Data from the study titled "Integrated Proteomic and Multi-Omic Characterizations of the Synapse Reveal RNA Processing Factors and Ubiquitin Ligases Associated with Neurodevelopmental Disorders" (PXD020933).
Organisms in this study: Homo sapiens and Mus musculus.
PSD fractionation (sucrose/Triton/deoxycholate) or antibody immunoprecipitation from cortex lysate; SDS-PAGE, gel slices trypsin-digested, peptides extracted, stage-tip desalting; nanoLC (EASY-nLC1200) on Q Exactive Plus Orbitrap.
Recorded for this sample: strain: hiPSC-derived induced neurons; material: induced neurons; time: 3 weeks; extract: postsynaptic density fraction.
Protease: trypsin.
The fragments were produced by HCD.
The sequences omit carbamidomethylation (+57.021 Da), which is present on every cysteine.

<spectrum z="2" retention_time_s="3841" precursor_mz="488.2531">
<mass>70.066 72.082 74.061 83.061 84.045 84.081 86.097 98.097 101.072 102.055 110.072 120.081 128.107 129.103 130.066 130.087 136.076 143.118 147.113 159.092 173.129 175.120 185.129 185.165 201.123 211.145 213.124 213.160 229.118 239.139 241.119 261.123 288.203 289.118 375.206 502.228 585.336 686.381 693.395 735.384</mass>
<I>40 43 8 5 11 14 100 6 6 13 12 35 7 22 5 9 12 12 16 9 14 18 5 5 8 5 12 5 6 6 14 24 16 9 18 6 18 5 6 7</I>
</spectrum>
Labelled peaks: 147.113 y1+, 375.206 y3+, 735.384 y6+, 241.119 b2+, 502.228 b4+, 129.103 y1-H2O+, 130.087 y1-NH3+, 98.097 a1+, 213.124 a2+, 70.066 imm(P), 72.082 imm(V), 84.081 imm(K-NH3), 120.081 imm(F)
Proposed sequence: (+26.02)-VDFNVPMK
Posterior probability: 85%
Mods: an acetaldehyde adduct on the N-terminus
Monoisotopic mass: 974.4895 Da
Cleavages seen: 4 of 7
Neutral mass: 974.492 Da
Order not fixed by the main ion series: V1-D2, F3-N4, P6-M7